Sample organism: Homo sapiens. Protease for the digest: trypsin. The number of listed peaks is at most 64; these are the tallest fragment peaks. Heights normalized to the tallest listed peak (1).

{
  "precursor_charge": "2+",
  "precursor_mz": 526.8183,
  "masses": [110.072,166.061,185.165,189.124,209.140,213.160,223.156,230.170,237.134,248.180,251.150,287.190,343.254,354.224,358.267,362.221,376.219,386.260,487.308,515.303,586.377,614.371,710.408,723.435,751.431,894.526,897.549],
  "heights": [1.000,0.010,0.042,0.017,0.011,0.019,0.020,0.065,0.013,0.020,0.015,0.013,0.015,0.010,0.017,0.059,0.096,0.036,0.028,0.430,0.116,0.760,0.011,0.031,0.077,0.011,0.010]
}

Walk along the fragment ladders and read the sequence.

The precursor is at m/z 526.8183, its charge is 2+, and its neutral mass is 1051.622 Da.

b fragments, read from the N-terminus, starting with one proton (1.007):
b1 287.190: +286.183 = G with the terminal +229.16
b2 386.260: +99.070 = V
b3 515.303: +129.043 = E
b4 614.371: +99.068 = V
b5 751.431: +137.060 = H
Remaining mass between the last b ion and MH+ - H2O: 283.19 = a stretch of undetermined residues

That gives (tmt)-GVEVH{283.19}; these steps do not settle the rest.

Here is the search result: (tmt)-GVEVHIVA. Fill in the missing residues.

IVA weighs 283.190, for the gap of 283.19.
Peptide mass: 1051.623 Da (calculated).

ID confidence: 98%
Labelled peaks: 189.12 = y2 | 287.19 = b1 | 386.26 = b2 | 515.30 = b3 | 614.37 = b4 | 751.43 = b5 | 376.22 = b5++ | 358.27 = a2 | 487.31 = a3 | 586.38 = a4 | 723.44 = a5 | 185.17 = internal-IV-CO | 209.14 = internal-VH-CO | 213.16 = internal-IV | 223.16 = internal-HI-CO | 237.13 = internal-VH | 251.15 = internal-HI | 110.07 = immonium H | 230.17 = whole tag